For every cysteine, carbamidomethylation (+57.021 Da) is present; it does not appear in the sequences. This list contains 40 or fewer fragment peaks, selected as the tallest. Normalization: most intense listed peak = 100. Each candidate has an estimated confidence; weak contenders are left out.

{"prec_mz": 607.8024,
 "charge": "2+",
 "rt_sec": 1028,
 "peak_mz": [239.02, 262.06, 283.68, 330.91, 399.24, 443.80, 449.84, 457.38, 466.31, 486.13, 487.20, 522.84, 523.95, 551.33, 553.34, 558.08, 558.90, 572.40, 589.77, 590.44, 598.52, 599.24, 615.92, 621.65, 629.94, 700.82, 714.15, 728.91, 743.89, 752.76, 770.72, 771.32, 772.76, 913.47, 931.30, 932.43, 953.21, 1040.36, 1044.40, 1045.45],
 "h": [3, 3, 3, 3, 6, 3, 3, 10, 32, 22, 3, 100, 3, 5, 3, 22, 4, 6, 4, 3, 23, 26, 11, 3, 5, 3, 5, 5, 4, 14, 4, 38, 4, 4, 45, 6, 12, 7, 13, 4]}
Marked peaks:
mz,ion
262.06,y2
399.24,y3
486.13,y4
599.24,y5
771.32,y7
931.30,y8
466.31,y8++
1044.40,y9
522.84,y9++
558.08,y10++
953.21,b9
1040.36,b10
457.38,y8-H2O++
598.52,p-H2O++
487.20,y4 isotope
932.43,y8 isotope
1045.45,y9 isotope
Likeliest peptide: VAICGDLSHSR
Assignment confidence: 0.99
Molecular formula: C49H83N17O17S
Precursor error: +2.4 ppm
Backbone bonds with an ion: 9 of 10
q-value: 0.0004
Protein match: Aspartate carbamoyltransferase (pyrB, A0A2T5IL26)
Measured neutral mass: 1213.590 Da

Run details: Species of origin: Trichococcus patagoniensis. The sample: strain: DSM 18806T; material: cells; treatment: growth at 30 °C; extract: French press lysate, in-gel tryptic digest; fraction: gel slice c. Proteins were cut into peptides with trypsin. For these measurements the instrument was LTQ Orbitrap and fragmentation was done by CID. Low-resolution MS/MS; allow 0.5 m/z on fragment masses.